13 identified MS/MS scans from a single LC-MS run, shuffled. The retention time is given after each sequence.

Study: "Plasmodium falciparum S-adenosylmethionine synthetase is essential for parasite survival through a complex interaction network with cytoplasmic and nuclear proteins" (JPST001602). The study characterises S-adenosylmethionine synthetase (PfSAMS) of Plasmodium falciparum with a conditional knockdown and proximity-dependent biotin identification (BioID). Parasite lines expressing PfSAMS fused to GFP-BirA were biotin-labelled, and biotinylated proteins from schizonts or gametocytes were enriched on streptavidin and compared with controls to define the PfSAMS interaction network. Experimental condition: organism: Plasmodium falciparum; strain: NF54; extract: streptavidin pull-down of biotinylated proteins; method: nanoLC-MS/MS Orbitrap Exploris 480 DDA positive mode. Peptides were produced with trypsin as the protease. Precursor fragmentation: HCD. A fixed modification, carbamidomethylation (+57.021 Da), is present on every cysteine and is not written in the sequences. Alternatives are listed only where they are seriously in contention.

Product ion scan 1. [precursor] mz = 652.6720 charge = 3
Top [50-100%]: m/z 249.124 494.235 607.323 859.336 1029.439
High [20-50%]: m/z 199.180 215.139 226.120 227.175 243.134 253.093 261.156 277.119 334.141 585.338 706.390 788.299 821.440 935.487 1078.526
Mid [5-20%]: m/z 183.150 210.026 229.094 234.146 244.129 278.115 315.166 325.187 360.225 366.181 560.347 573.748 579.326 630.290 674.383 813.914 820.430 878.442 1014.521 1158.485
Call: HDLQIVNNSNFNTVVNK
Probability: 99%
Also possible: none in contention
Annotation:
y2-NH3+ 244.129
b2+ 253.093
y2+ 261.156
int. NTV 315.166
y3+ 360.225
b3+ 366.181
b4+ 494.235
y5+ 560.347
a5+ 579.326
b5+ 607.323
y6+ 674.383
b6+ 706.390
b7+ 820.430
y7+ 821.440
y8+ 935.487
tR = 27.0 min

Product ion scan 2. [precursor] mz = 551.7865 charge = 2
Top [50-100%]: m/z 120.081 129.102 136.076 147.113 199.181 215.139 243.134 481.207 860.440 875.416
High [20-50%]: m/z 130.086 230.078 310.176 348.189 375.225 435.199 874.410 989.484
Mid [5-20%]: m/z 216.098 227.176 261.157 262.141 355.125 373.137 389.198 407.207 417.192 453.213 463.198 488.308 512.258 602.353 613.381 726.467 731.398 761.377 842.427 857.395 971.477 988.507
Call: LEEENILDK
Probability: 99%
Also possible: none in contention
Annotation:
y1-H2O+ 129.102
y1-NH3+ 130.086
y1+ 147.113
a2+ 215.139
b2+ 243.134
y2+ 262.141
int. EEN-H2O 355.125
int. EEN 373.137
y3+ 375.225
y4+ 488.308
y5+ 602.353
y6+ 731.398
y7-H2O+ 842.427
y7+ 860.440
y8-H2O+ 971.477
y8+ 989.484
tR = 23.4 min

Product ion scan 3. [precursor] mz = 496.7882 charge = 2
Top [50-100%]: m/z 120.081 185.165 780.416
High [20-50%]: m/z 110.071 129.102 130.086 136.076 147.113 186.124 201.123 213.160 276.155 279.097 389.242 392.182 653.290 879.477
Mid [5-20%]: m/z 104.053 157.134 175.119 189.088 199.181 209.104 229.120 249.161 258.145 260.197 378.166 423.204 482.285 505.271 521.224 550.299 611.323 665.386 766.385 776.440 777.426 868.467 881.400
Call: IVDYILEK
Probability: 98%
Also possible: none in contention
Annotation:
y1-H2O+ 129.102
y1-NH3+ 130.086
Y immonium 136.076
y1+ 147.113
a2+ 185.165
b2+ 213.160
y2-H2O+ 258.145
y2+ 276.155
int. DY 279.097
int. VDY 378.166
y3+ 389.242
int. DYI 392.182
y5+ 665.386
y6+ 780.416
y7+ 879.477
tR = 27.8 min

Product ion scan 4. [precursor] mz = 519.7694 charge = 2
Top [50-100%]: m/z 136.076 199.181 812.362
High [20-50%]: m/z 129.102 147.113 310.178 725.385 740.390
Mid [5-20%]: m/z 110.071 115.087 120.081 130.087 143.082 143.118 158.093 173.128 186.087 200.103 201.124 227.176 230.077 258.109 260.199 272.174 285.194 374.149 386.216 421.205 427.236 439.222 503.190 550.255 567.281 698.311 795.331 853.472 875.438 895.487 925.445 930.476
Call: LINMQEYK
Probability: 99%
Also possible: none in contention
Annotation:
y1-H2O+ 129.102
y1-NH3+ 130.087
Y immonium 136.076
y1+ 147.113
a2+ 199.181
b2+ 227.176
int. QE 258.109
y2+ 310.178
int. NMQ 374.149
y3-H2O+ 421.205
y3+ 439.222
int. NMQE 503.190
y4-NH3+ 550.255
y4+ 567.281
y5+ 698.311
y6-NH3+ 795.331
y6+ 812.362
y7+ 925.445
tR = 23.0 min

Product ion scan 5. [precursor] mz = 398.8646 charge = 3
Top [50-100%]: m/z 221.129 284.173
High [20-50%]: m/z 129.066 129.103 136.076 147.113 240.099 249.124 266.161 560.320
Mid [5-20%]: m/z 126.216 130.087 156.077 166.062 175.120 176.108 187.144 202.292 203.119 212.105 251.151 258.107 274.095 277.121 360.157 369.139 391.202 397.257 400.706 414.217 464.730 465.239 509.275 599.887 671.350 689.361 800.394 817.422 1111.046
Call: TFEQEYIHK
Probability: 99%
Also possible: none in contention
Annotation:
y1-H2O+ 129.103
y1-NH3+ 130.087
Y immonium 136.076
y1+ 147.113
a2+ 221.129
int. EQ-H2O 240.099
b2+ 249.124
int. IH 251.151
int. EQ 258.107
y2-H2O+ 266.161
int. FE 277.121
y2+ 284.173
b3-H2O+ 360.157
y3+ 397.257
int. YIH 414.217
y7-H2O++ 464.730
y4+ 560.320
y5-H2O+ 671.350
y5+ 689.361
y6-NH3+ 800.394
y6+ 817.422
tR = 19.7 min

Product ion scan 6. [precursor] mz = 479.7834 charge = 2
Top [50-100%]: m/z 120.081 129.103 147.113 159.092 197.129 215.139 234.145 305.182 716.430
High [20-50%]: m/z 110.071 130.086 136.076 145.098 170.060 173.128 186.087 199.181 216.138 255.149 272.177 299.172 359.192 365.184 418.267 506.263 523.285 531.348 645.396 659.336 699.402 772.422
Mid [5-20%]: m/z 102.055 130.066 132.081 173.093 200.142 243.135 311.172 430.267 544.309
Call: ELANLLASK
Probability: 99%
Also possible: none in contention
Annotation:
a1+ 102.055
y1-H2O+ 129.103
y1-NH3+ 130.086
y1+ 147.113
int. AN 186.087
a2+ 215.139
y2-H2O+ 216.138
y2+ 234.145
b2+ 243.135
int. LAN 299.172
y3+ 305.182
y4+ 418.267
b5-H2O+ 523.285
y5+ 531.348
y6+ 645.396
y7-NH3+ 699.402
y7+ 716.430
tR = 27.9 min

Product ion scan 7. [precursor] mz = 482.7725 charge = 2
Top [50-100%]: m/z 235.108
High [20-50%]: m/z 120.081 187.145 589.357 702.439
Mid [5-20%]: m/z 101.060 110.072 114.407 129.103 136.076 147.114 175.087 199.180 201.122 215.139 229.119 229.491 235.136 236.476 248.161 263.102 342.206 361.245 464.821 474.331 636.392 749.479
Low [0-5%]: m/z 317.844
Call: DFIDILTK
Probability: 99%
Also possible: none in contention
Annotation:
F immonium 120.081
y1-H2O+ 129.103
y1+ 147.114
int. LT-CO 187.145
int. ID-CO 201.122
int. LT 215.139
int. ID 229.119
a2+ 235.108
y2+ 248.161
b2+ 263.102
int. IDI 342.206
y3+ 361.245
y4+ 474.331
y5+ 589.357
y6+ 702.439
tR = 36.9 min

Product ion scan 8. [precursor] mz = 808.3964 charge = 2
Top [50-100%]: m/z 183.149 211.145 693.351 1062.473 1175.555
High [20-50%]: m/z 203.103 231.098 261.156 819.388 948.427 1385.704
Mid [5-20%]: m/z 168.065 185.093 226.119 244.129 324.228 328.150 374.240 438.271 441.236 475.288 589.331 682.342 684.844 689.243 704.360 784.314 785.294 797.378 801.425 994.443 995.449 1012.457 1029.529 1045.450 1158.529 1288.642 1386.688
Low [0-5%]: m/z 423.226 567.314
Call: TEPLINEDDNTINK
Probability: 99%
Also possible: none in contention
Annotation:
int. PL-CO 183.149
a2+ 203.103
int. PL 211.145
b2+ 231.098
y2-NH3+ 244.129
y2+ 261.156
int. PLI 324.228
b3+ 328.150
y3+ 374.240
b4-H2O+ 423.226
int. PLIN 438.271
b4+ 441.236
y4+ 475.288
int. PLINE 567.314
y5+ 589.331
int. PLINED 682.342
y12++ 693.351
y6+ 704.360
y7+ 819.388
y8+ 948.427
y9-NH3+ 1045.450
y9+ 1062.473
y10-NH3+ 1158.529
y10+ 1175.555
y11+ 1288.642
y12+ 1385.704
tR = 22.9 min

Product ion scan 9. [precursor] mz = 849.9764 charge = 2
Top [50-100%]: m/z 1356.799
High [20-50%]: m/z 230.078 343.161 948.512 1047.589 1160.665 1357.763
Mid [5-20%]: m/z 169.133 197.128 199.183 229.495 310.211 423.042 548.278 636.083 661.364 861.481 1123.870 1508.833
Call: NDIPVIVSSLLPFER
Probability: 99%
Also possible: none in contention
Annotation:
int. PV-CO 169.133
int. PV 197.128
b2+ 230.078
int. IPV 310.211
b3+ 343.161
y4+ 548.278
y5+ 661.364
y7+ 861.481
y8+ 948.512
y9+ 1047.589
y10+ 1160.665
y12+ 1356.799
tR = 46.2 min

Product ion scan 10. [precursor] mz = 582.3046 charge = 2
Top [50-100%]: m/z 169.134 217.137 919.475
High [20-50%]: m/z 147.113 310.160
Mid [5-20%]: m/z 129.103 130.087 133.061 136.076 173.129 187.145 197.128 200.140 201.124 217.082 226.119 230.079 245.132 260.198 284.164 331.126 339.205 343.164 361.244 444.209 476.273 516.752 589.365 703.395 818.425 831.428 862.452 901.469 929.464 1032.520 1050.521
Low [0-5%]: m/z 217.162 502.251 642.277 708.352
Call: LMTDNIDTLK
Probability: 99%
Also possible: none in contention
Annotation:
y1-H2O+ 129.103
y1-NH3+ 130.087
y1+ 147.113
int. TD 217.082
a2+ 217.137
int. DN 230.079
b2+ 245.132
y2+ 260.198
int. TDN 331.126
int. DNI 343.164
y3+ 361.244
int. TDNI 444.209
y4+ 476.273
y9-H2O++ 516.752
y5+ 589.365
y6+ 703.395
y7+ 818.425
y8-H2O+ 901.469
y8+ 919.475
y9-H2O+ 1032.520
y9+ 1050.521
tR = 25.9 min

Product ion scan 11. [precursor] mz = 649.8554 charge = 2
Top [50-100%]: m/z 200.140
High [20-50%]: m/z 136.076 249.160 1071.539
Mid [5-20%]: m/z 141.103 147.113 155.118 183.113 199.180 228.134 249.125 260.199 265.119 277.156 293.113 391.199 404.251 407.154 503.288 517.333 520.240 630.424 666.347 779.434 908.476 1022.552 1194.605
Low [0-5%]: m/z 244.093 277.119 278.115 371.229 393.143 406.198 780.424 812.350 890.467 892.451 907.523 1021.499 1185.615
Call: LYDNYIISGLK
Probability: 99%
Also possible: none in contention
Annotation:
Y immonium 136.076
y1+ 147.113
a2+ 249.160
y2+ 260.199
b2+ 277.156
int. IISG 371.229
int. YDN 393.143
y4+ 404.251
y5+ 517.333
y6+ 630.424
y8+ 907.523
b9-H2O+ 1021.499
y9+ 1022.552
y10+ 1185.615
Probably mixed in: NIYEIYNELK/2 at m/z 649.84, with b2+ 228.134, b3+ 391.199, b4+ 520.240, y5+ 666.347, y6+ 779.434, y7+ 908.476, y8+ 1071.539
tR = 32.7 min

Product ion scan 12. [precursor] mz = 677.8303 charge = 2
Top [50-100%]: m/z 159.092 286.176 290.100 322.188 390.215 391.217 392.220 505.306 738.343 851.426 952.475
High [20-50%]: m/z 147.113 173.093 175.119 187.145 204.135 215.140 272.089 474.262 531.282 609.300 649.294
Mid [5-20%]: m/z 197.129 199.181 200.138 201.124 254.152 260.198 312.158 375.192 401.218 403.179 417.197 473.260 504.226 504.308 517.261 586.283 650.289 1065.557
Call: SSDLTIETADFR
Probability: 99%
Also possible: none in contention
Annotation:
y1+ 175.119
b3-H2O+ 272.089
b3+ 290.100
y2+ 322.188
b4+ 403.179
int. SDLT 417.197
b5+ 504.226
y5+ 609.300
y6+ 738.343
y7+ 851.426
y8+ 952.475
y9+ 1065.557
tR = 28.3 min

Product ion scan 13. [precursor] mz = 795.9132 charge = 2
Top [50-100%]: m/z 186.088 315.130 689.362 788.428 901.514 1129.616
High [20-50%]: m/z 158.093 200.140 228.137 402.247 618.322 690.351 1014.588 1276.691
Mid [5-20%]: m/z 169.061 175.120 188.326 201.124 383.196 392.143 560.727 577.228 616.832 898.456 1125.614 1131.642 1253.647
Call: NAEFDILVATDVAGR
Probability: 99%
Also possible: none in contention
Annotation:
a2+ 158.093
b2-NH3+ 169.061
y1+ 175.120
b2+ 186.088
int. VAG 228.137
b3+ 315.130
int. EFD 392.143
y4+ 402.247
b5+ 577.228
y6+ 618.322
y7+ 689.362
y8+ 788.428
y9+ 901.514
y10+ 1014.588
y11+ 1129.616
y12+ 1276.691
tR = 36.7 min